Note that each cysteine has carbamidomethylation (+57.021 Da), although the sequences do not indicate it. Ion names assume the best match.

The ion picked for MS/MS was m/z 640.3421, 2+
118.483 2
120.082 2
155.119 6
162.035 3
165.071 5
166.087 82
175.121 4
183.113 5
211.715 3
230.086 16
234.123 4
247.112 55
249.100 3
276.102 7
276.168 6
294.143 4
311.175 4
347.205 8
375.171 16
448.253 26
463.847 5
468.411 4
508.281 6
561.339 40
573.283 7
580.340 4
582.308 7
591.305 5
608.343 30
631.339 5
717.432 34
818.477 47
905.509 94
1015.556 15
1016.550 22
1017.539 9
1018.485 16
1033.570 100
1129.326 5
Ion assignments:
- 175.121: y1
- 276.168: y2
- 347.205: y3
- 448.253: y4
- 561.339: y5
- 717.432: y7
- 818.477: y8
- 905.509: y9
- 1033.570: y10
- 247.112: b2
- 375.171: b3
- 1015.556: y10-H2O
- 1016.550: y10-NH3
- 508.281: y10-H2O++
- 183.113: b2-CH4SO
- 311.175: b3-CH4SO
- 608.343: parent-CH4SO++
- 631.339: parent-H2O++
- 276.102: int. M(ox)Q
Sequence: VM(ox)QSTGVLTATR
Conf.: very strong
Other contenders: -
Mods: oxidation on M2
Theoretical neutral mass: 1278.6602 Da
Error: +7.4 ppm
Share of listed intensity explained: 73%
Protein match: Protein EVI2A (EVI2A, P22794)
Position in protein: 208-219
Species: Homo sapiens
Observed mass: 1278.670 Da

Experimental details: Taxon: Homo sapiens. Tandem mass spectra were obtained by HCD.